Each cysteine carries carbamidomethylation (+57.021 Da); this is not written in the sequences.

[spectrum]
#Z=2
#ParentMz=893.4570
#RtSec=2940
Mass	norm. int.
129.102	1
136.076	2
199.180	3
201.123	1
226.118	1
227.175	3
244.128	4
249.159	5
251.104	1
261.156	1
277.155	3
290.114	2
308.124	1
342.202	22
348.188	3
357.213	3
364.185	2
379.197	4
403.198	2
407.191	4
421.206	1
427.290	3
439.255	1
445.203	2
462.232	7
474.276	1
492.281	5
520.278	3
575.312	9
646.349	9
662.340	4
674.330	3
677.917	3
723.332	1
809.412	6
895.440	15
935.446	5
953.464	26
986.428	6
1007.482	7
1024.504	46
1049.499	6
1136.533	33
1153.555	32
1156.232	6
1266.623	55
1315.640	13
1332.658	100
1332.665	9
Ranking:
1. IYSGVLEAGSYALNSNK [0.99]
Mods: none | Elemental formula: C79H124N20O27 | Error: +2.8 ppm | Bond coverage: 13 of 16 | Species: Chlamydomonas reinhardtii
Fragment ions:
261.156 y2
348.188 y3
462.232 y4
575.312 y5
646.349 y6
809.412 y7
953.464 y9
1024.504 y10
1153.555 y11
1266.623 y12
277.155 b2
364.185 b3
421.206 b4
520.278 b5
129.102 y1-H2O
244.128 y2-NH3
445.203 y4-NH3
935.446 y9-H2O
1007.482 y10-NH3
1136.533 y11-NH3
403.198 b4-H2O
249.159 a2
492.281 a5
251.104 int YS
290.114 int YSG-H2O
308.124 int YSG
342.202 int VLE
357.213 int SGVL
407.191 int YSGV
136.076 imm(Y)

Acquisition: The sample derives from Chlamydomonas reinhardtii. The sample: material: cells, membrane-enriched pellet; treatment: control (UV-B blocked); time: 16 h; medium: High Salt Medium. Proteolysis: trypsin. The instrument used was Q Exactive HF.